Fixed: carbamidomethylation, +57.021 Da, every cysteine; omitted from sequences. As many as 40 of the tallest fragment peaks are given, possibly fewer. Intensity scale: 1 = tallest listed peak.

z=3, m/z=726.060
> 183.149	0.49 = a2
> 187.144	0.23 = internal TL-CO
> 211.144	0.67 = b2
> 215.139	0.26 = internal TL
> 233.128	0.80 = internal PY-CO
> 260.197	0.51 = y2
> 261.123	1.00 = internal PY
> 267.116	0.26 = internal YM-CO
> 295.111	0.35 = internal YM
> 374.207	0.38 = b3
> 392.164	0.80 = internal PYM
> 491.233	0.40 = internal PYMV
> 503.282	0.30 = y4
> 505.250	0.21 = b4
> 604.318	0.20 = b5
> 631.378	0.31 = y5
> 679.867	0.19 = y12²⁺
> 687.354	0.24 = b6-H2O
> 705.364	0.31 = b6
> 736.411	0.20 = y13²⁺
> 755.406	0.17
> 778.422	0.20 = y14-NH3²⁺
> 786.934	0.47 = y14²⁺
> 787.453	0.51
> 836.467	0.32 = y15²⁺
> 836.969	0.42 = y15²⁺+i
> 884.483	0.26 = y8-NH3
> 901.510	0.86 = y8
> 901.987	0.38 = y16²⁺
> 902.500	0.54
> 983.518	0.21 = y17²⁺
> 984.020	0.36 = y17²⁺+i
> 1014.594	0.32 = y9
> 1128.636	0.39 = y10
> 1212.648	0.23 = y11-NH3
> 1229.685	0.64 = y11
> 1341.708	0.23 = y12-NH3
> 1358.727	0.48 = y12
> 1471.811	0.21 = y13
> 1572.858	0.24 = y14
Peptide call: LPYMVTLETNLNGVKNEIK
Certainty: 99%
Elemental formula: C97H162N24O30S | Monoisotopic mass: 2175.1609 Da | Matched intensity: 92% | Protein's organism: Flavobacterium johnsoniae | Order not fixed by the main ion series: L1-P2, N12-V14, N16-E17, I18-K19

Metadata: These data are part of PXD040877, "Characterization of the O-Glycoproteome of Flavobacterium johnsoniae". The sample was sourced from Flavobacterium johnsoniae UW101. Sample conditions: strain: UW101; extract: SDS-PAGE gel bands, trypsin digest. The protease here was trypsin. Which instrument? Orbitrap Fusion Lumos.